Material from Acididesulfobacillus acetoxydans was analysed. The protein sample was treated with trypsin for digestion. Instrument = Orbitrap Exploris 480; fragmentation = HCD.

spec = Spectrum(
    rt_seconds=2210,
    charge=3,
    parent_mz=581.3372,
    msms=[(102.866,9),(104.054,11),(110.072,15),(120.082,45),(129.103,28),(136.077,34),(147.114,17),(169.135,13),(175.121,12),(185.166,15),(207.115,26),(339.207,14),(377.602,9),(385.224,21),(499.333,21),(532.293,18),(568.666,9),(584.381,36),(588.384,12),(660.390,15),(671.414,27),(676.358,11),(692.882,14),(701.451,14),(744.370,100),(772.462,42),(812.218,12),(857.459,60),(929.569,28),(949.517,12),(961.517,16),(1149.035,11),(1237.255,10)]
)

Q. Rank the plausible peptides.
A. RLDFPDLLTSPLQVK
Conf.: high, 99%

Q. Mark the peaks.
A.
120.08  immonium F
129.10  y1-H2O
147.11  y1
339.21  PLQ internal
385.22  b3
532.29  b4
584.38  y5
671.41  y6
744.37  b6
772.46  y7
857.46  b7

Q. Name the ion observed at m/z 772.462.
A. Assignment for m/z 772.462: y7, i.e. the last 7 residues (TSPLQVK), charge 1+.